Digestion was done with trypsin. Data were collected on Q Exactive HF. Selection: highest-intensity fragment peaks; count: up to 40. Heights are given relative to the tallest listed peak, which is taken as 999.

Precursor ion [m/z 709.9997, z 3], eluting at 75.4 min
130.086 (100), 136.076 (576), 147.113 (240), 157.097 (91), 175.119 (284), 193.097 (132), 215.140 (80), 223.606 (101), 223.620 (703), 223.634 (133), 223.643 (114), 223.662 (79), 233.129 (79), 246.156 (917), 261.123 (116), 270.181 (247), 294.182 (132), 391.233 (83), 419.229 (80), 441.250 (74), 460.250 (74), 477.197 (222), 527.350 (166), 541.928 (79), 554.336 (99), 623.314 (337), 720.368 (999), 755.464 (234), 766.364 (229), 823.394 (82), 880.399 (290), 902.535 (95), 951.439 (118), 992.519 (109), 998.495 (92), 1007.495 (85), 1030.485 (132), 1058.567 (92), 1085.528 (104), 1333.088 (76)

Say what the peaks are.
mz,ion
136.076,Y immonium
175.119,y1
233.129,internal YP-CO
246.156,y2
261.123,internal YP
391.233,b3
460.250,y4
477.197,internal PTYD
623.314,y5
720.368,y6
880.399,y7
951.439,y8
1030.485,b8

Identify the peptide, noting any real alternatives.
YKVYPTYDFAC[Carbamidomethyl]PYVDAR (confidence 99%)

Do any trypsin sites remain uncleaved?
No cut occurred after K2, so the count is 1.

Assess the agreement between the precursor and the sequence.
The deviation from the calculated m/z of 709.9997 is +0.1 ppm.

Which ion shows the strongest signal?
m/z: 720.368 | Ion: y6 | Description: the last 6 residues (PYVDAR), charge 1+

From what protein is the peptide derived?
glutamate--tRNA ligase (KK1_003859, A0A151SRX7), residues 395 to 411.